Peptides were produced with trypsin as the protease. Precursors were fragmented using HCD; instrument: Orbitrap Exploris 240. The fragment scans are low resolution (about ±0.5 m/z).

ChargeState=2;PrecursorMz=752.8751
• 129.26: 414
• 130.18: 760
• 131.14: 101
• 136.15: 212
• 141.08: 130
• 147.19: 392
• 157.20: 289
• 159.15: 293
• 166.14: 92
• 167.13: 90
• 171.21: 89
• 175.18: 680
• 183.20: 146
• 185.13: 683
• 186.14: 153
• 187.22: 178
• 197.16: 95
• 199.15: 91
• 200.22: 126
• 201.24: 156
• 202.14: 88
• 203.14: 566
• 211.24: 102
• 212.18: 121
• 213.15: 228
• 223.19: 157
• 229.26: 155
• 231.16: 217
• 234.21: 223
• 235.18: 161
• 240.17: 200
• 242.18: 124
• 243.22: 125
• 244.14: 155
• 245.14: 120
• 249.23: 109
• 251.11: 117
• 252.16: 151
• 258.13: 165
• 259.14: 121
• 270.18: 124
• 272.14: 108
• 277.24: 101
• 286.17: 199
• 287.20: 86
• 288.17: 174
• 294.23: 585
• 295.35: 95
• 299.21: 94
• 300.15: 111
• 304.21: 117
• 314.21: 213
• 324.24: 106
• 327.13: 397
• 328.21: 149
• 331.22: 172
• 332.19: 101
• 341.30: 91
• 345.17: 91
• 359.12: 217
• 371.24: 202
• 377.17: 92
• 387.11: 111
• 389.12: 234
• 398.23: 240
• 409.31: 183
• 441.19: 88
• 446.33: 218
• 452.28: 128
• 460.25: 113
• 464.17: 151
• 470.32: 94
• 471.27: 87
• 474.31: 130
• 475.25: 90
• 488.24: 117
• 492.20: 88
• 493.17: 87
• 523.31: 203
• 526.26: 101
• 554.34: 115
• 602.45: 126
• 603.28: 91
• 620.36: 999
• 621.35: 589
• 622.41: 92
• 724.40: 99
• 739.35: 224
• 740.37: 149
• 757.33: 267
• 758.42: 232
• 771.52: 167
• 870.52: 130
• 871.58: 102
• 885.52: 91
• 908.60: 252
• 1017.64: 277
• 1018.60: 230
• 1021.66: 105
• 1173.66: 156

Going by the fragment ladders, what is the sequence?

The neutral mass calculated from the precursor m/z 752.8751 and charge 2+ is 1503.736 Da.

Here is the y series, read from the C-terminus and starting from water plus a proton (19.018):
y1 147.19: +128.17 = K/Q
y2 294.23: +147.04 = F
y3 409.31: +115.08 = D
y4 523.31: +114.00 = N
y5 620.36: +97.05 = P
y6 757.33: +136.97 = H
y7 870.52: +113.19 = L/I
y8 1017.64: +147.12 = F
y? 1173.66: +156.02 = a gap that fits R, or G + V (order open)
How far from the last y ion to MH+? 331.08 = residues left unassigned

b series, N-terminal residue first, counted from a proton (1.007):
b2 203.14: +202.13 = a gap that fits A + M, or C + V, or D + S, or T + T (order open)
b3 332.19: +129.05 = E
b4 389.12: +56.93 = G
b5 488.24: +99.12 = V
b? 885.52: +397.28 = residues left unassigned

Putting the steps together: <202.13>EGVFLHPNDF(K/Q). This is not a full sequence. L stands for leucine or isoleucine, which have the same mass.

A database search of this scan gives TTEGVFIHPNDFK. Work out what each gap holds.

202.13 = TT (calculated 202.095)
Calculated mass 1503.736 Da; observed 1503.736 Da.

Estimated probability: 0.99
Peak annotations: 129.26 -> y1-H2O; 147.19 -> y1; 175.18 -> a2; 185.13 -> b2-H2O; 203.14 -> b2; 277.24 -> y2-NH3; 294.23 -> y2; 304.21 -> a3; 314.21 -> b3-H2O; 332.19 -> b3; 371.24 -> b4-H2O; 389.12 -> b4; 409.31 -> y3; 460.25 -> a5; 470.32 -> b5-H2O; 488.24 -> b5; 523.31 -> y4; 620.36 -> y5; 739.35 -> y6-H2O; 757.33 -> y6; 870.52 -> y7; 885.52 -> b8; 1017.64 -> y8; 1173.66 -> y10